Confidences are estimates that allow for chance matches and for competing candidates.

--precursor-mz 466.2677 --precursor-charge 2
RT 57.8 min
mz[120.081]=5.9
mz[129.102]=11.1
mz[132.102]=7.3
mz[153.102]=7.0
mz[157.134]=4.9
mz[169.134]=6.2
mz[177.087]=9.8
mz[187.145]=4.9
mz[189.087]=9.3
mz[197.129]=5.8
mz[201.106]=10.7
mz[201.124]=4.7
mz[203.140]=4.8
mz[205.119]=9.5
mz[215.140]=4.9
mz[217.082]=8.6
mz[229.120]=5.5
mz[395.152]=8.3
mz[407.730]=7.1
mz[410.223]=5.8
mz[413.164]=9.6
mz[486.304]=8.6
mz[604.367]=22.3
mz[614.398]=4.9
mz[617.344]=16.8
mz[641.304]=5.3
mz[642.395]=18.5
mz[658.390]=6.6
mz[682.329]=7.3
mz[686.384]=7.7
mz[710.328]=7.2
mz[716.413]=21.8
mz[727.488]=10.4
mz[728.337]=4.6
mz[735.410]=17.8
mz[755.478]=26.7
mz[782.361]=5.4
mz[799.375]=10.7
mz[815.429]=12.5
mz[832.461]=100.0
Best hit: VPMSALKSV
Match probability: 99%
Molecular formula: C41H74N10O12S | Theoretical neutral mass: 930.5208 Da | Error: +0.0 ppm | Matched intensity: 40% | Cleavages seen: 5 of 8 | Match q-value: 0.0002 | From protein: FMR1-interacting protein NUFIP2 (NUFIP2, Q7Z417) | Residues: 401-409 | Species: Homo sapiens
What each peak is: 169.134: a2, 197.129: b2, 205.119: y2, 215.140: y4-NH3^2, 407.730: b8^2, 604.367: y6, 735.410: y7, 815.429: y8-NH3, 832.461: y8

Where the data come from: Sampled organism(s): Homo sapiens. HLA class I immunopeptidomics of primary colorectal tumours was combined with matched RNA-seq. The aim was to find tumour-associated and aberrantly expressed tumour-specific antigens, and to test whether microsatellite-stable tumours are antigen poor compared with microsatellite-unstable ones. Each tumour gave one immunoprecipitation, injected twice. Sample conditions: material: primary tumor tissue (large intestine); clinical group: mucinous adenocarcinoma; extract: HLA class I peptides (W6/32 immunoprecipitation). Protease: none. Source instrument: Orbitrap Ascend.